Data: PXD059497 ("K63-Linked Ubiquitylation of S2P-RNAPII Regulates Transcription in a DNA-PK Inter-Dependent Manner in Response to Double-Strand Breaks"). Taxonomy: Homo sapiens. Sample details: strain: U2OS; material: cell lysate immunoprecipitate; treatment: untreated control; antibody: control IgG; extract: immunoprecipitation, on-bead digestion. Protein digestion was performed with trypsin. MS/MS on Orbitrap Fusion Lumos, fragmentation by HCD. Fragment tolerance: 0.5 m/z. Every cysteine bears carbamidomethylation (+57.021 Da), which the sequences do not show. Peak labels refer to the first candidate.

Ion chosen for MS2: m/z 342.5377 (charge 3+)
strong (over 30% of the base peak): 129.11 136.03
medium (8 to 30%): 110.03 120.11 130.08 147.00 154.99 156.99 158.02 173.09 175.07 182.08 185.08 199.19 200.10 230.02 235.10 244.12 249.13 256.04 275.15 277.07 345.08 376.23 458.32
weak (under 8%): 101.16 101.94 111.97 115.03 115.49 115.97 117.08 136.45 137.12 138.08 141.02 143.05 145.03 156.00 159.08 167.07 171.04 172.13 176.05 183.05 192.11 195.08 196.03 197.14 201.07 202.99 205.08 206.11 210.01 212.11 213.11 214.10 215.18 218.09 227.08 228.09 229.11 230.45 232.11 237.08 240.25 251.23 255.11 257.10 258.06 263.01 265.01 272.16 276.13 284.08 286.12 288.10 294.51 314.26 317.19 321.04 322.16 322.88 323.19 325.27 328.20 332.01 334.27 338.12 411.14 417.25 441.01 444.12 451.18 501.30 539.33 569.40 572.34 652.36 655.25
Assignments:
  129.11 y1-H2O
  147.00 y1
  244.12 y2
  230.02 a3
  145.03 b2
Peptide: GSILDAKPPK, probability 90%
Modified residues: none
Calculated monoisotopic mass: 1024.5917 Da
Precursor mass error: -0.4 ppm
From protein: HMG box transcription factor BBX (BBX, Q8WY36)
Taxon: Homo sapiens
Precursor neutral mass: 1024.591 Da
Stretches of unproven order: G1-S2, I3-P8